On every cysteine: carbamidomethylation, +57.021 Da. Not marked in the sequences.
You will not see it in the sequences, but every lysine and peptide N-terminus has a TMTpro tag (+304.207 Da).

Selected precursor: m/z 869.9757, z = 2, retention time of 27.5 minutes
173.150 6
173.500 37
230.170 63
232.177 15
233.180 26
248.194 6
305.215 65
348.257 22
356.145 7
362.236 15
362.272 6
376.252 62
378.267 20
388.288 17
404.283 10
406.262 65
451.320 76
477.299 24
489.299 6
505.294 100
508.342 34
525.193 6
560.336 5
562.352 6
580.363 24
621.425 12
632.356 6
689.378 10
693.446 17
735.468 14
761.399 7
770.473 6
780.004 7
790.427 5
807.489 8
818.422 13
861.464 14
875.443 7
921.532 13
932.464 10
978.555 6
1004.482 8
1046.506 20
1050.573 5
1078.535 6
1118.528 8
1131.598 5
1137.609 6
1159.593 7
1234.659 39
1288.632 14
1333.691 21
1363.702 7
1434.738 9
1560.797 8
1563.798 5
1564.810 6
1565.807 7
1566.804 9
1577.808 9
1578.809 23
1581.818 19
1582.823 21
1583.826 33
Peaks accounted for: y1 = 451.320 | y2 = 580.363 | y3 = 693.446 | y4 = 807.489 | y5 = 921.532 | y6 = 1050.573 | y7 = 1137.609 | y8 = 1234.659 | y9 = 1363.702 | b1 = 376.252 | b2 = 505.294 | b4 = 689.378 | b5 = 818.422 | b6 = 932.464 | b7 = 1046.506 | b8 = 1159.593 | b9 = 1288.632 | y2-H2O = 562.352 | a1 = 348.257 | a2 = 477.299 | a5 = 790.427 | a8 = 1131.598 | precursor-NH3²⁺ = 861.464 | tag ion = 305.215
Best hit: AEPSENNLEK
Posterior probability: 99%
Mods: only the fixed ones
Chemical formula: C62[13C]14H125N15[15N]4O26
Calculated mass: 1737.9394 Da
Precursor error: -1.5 ppm
Intensity explained: 49%
Bond coverage: 9 of 9
Source protein: Aquaporin-9 (Aqp9, P56627)
Species: Rattus norvegicus

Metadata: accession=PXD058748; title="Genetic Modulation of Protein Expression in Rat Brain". The sample was sourced from Rattus norvegicus. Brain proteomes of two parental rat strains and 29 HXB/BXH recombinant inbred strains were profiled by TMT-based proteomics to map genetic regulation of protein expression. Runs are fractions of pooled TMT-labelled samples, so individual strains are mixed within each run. Sample conditions: material: whole brain. The sample was digested using trypsin. The fragmentation method was HCD, and the measurements were made on Orbitrap Fusion.